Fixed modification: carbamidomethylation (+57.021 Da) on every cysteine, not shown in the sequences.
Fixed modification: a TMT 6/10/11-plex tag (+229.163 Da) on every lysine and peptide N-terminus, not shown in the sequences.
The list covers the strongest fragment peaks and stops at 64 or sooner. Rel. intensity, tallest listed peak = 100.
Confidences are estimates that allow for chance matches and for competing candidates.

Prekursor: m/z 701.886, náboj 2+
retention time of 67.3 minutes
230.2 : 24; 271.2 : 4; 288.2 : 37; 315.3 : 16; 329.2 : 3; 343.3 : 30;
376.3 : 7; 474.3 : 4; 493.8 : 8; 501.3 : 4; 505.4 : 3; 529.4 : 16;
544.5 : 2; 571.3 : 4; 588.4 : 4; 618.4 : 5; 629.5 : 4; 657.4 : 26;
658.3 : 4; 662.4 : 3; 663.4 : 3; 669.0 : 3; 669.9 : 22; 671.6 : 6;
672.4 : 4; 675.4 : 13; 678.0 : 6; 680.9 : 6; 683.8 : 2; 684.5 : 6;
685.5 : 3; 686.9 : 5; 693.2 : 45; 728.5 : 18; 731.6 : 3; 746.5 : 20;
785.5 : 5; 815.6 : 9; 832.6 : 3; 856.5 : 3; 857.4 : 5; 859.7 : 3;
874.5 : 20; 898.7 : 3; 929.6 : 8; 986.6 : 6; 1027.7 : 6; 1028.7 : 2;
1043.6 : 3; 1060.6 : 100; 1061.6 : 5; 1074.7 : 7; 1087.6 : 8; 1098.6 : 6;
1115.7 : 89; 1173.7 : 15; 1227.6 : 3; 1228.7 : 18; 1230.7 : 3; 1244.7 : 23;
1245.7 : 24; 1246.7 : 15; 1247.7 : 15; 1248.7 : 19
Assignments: y2 = 288.2 | y4 = 474.3 | y5 = 588.4 | y6 = 675.4 | y7 = 746.5 | y8 = 874.5 | y9 = 1060.6 | b1 = 343.3 | b2 = 529.4 | b3 = 657.4 | b4 = 728.5 | b5 = 815.6 | b6 = 929.6 | b7 = 986.6 | b8 = 1115.7 | b9 = 1228.7 | y2-NH3 = 271.2 | y5-NH3 = 571.3 | y8-H2O = 856.5 | y8-NH3 = 857.4 | y9-NH3 = 1043.6 | b8-NH3 = 1098.6 | a1 = 315.3 | a2 = 501.3 | a3 = 629.5 | a8 = 1087.6 | p-H2O²⁺ = 693.2 | y9+i = 1061.6
Interpretation: IWQASNGELR
Estimated probability: 99%
Formula: C59[13C]4H100N17[15N]O18
Calculated mass: 1401.7568 Da
Intensity explained: 66%
From protein: Proteasomal ATPase-associated factor 1 (PAAF1, Q9BRP4)
Position in protein: 118-127
Order not fixed by the main ion series: none

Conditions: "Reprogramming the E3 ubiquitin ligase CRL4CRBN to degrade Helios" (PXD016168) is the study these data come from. This sample is of Homo sapiens origin. Recorded for this sample: run type: fraction series; strain: Jurkat; material: cells; health: T-cell acute lymphoblastic leukemia cell line; time: 4 hours; tmt channels: vehicle (DMSO) x3, ALV1 1 µM, ALV2 1 µM; fraction: 9. Enzymatic digestion was performed using trypsin. These are CID spectra acquired on Orbitrap Fusion Lumos. Low-resolution MS/MS; allow 0.5 m/z on fragment masses.